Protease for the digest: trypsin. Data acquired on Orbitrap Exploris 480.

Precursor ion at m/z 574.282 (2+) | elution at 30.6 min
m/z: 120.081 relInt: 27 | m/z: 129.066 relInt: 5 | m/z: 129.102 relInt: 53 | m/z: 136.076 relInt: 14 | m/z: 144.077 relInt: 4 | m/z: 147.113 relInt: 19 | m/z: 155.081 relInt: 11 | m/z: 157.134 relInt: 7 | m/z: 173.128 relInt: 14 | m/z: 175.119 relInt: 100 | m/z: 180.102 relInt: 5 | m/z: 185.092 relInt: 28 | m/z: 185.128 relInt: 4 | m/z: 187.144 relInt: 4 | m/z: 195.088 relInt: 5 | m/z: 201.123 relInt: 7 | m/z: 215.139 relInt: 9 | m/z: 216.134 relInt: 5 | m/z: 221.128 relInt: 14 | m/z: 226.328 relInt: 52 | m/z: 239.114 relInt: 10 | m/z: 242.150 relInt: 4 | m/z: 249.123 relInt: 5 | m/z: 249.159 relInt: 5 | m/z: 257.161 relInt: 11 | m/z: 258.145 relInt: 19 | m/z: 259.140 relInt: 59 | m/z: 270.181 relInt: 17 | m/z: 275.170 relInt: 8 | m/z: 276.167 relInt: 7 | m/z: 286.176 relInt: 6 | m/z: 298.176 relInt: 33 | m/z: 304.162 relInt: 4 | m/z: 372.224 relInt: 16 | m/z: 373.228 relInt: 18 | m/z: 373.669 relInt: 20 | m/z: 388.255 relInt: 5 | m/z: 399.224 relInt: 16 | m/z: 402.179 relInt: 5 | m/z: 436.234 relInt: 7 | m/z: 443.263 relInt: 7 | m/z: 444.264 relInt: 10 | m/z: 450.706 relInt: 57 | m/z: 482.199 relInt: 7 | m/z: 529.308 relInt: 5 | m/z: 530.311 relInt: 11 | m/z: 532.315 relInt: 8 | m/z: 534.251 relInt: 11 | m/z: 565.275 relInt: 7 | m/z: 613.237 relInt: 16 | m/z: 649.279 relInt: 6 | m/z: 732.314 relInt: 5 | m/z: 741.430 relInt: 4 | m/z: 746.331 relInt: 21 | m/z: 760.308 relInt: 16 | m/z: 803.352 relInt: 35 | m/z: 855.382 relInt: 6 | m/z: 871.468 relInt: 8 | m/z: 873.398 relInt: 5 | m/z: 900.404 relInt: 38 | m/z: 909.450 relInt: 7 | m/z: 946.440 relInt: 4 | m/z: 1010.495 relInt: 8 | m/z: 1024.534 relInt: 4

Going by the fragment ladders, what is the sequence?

Given a precursor m/z of 574.282 and a charge of 2+, the neutral mass equals 1146.549 Da.

The y ladder begins at 19.018 (water plus a proton) and is read from the C-terminus:
y1 147.113: +128.095 = K
y2 275.170: +128.057 = Q
y3 388.255: +113.085 = L/I
y? 909.450: +521.195 = a stretch of undetermined residues
y? 1010.495: +101.045 = T
From the end of the y ladder to the whole peptide (MH+): 137.06 = H

Series: b; read from: N-terminus; start: a proton (1.007):
b2 239.114: +238.107 = a gap, perhaps H + T
b4 482.199: +243.085 = a gap, perhaps D + Q, or E + N, or G + W
b5 613.237: +131.038 = M
b6 760.308: +147.071 = F
b7 873.398: +113.090 = L/I
The last b ion falls 256.15 short of MH+ minus water, which corresponds to a gap, perhaps K + Q

Combined: HT[gap 243.085]MFLQK. These steps give only the mass of each gap. Each L may be isoleucine.

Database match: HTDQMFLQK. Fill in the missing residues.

DQ accounts for the 243.085 gap (calc. 243.086).
Its calculated mass is 1146.549 Da, and the precursor gives 1146.549.

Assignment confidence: 0.99
Assignments: 129.10 -> y1-H2O, 120.08 -> Imm-F, 147.11 -> y1, 258.15 -> y2-NH3, 760.31 -> b6, 613.24 -> b5, 257.16 -> y2-H2O, 239.11 -> b2, 275.17 -> y2, 1010.50 -> y8, 482.20 -> b4, 565.28 -> prec-H2O++, 909.45 -> y7, 855.38 -> b7-H2O, 732.31 -> a6, 388.26 -> y3, 873.40 -> b7
Probably co-isolated: FTPGPDTEER (2+), giving 175.12 -> y1, 249.12 -> b2, 304.16 -> y2, 534.25 -> y4, 649.28 -> y5, 746.33 -> y6, 803.35 -> y7, 900.40 -> y8